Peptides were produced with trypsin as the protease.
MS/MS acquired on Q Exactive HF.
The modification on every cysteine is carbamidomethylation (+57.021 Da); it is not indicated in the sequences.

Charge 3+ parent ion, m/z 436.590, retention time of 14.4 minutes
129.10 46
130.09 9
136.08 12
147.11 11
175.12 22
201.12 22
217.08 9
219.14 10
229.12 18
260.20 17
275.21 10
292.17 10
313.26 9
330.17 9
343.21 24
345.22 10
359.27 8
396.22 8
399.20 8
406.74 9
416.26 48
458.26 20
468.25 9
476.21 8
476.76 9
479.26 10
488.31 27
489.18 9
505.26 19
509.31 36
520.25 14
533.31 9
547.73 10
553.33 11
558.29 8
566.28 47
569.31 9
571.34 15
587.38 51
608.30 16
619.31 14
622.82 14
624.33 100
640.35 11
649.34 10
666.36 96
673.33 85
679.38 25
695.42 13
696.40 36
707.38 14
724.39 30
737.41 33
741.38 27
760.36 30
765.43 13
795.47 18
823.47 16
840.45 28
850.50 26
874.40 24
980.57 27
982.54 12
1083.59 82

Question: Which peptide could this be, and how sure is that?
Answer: LKSEILDAYKK - 0.99

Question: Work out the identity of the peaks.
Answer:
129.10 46 y1-H2O
130.09 9 y1-NH3
136.08 12 Y immonium
147.11 11 y1
175.12 22 ?
201.12 22 ?
217.08 9 ?
219.14 10 ?
229.12 18 ?
260.20 17 ?
275.21 10 y2
292.17 10 ?
313.26 9 ?
330.17 9 ?
343.21 24 ?
345.22 10 ?
359.27 8 ?
396.22 8 ?
399.20 8 ?
406.74 9 ?
416.26 48 ?
458.26 20 b4
468.25 9 ?
476.21 8 ?
476.76 9 ?
479.26 10 ?
488.31 27 ?
489.18 9 ?
505.26 19 ?
509.31 36 y4
520.25 14 ?
533.31 9 ?
547.73 10 ?
553.33 11 b5-H2O
558.29 8 ?
566.28 47 ?
569.31 9 ?
571.34 15 b5
587.38 51 ?
608.30 16 ?
619.31 14 ?
622.82 14 ?
624.33 100 y5
640.35 11 ?
649.34 10 ?
666.36 96 ?
673.33 85 ?
679.38 25 ?
695.42 13 ?
696.40 36 ?
707.38 14 ?
724.39 30 ?
737.41 33 y6
741.38 27 ?
760.36 30 ?
765.43 13 ?
795.47 18 ?
823.47 16 ?
840.45 28 ?
850.50 26 y7
874.40 24 ?
980.57 27 ?
982.54 12 ?
1083.59 82 ?

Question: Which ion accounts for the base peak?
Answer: mz=624.33; ion=y5; description=the last 5 residues (DAYKK), charge 1+

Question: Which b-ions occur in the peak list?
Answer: b4 and b5.

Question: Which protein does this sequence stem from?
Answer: Small ribosomal subunit protein uS7c (rps7, P48267), residues 121 to 131.